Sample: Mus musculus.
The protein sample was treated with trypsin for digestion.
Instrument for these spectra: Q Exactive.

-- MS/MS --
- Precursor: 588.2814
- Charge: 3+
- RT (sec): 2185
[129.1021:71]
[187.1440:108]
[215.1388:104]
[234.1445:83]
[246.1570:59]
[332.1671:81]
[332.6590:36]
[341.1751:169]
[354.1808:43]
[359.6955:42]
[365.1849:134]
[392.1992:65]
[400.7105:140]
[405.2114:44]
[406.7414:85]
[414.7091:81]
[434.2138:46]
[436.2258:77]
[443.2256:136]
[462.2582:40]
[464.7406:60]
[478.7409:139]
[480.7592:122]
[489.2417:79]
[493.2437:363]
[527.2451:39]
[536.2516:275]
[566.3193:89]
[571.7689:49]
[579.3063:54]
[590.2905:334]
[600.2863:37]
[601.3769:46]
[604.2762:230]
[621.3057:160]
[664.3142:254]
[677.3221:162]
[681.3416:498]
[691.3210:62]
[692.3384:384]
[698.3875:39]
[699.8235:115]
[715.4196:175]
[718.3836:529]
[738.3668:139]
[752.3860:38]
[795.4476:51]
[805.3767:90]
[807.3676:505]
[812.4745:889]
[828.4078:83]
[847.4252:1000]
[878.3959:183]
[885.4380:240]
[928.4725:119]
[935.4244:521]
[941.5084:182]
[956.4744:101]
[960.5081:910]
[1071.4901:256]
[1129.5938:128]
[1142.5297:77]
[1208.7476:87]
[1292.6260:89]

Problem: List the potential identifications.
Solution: KRHSGDFGADAQGAMSK
Assignment confidence: firm

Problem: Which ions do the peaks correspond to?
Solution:
y(1)-H2O+	129.1021
y(2)+	234.1445
b(6)-H2O++	332.1671
b(6)-NH3++	332.6590
b(6)++	341.1751
y(3)+	365.1849
b(7)++	414.7091
b(8)-H2O++	434.2138
y(4)+	436.2258
b(8)++	443.2256
b(9)++	478.7409
y(5)+	493.2437
b(10)-H2O++	527.2451
b(10)++	536.2516
b(5)+	566.3193
b(11)++	571.7689
y(6)-NH3+	604.2762
y(6)+	621.3057
b(13)++	664.3142
b(6)+	681.3416
b(14)-NH3++	691.3210
y(7)+	692.3384
b(14)++	699.8235
y(8)+	807.3676
b(7)+	828.4078
y(9)+	878.3959
b(8)+	885.4380
a(9)+	928.4725
y(10)+	935.4244
b(9)+	956.4744
b(10)+	1071.4901
b(11)+	1142.5297
Looks chimeric with: NKQTYSTEPNNLKAR [z=3] - y(2)+ 246.1570, y(5)+ 601.3769, y(6)+ 715.4196, y(7)+ 812.4745, y(10)+ 1129.5938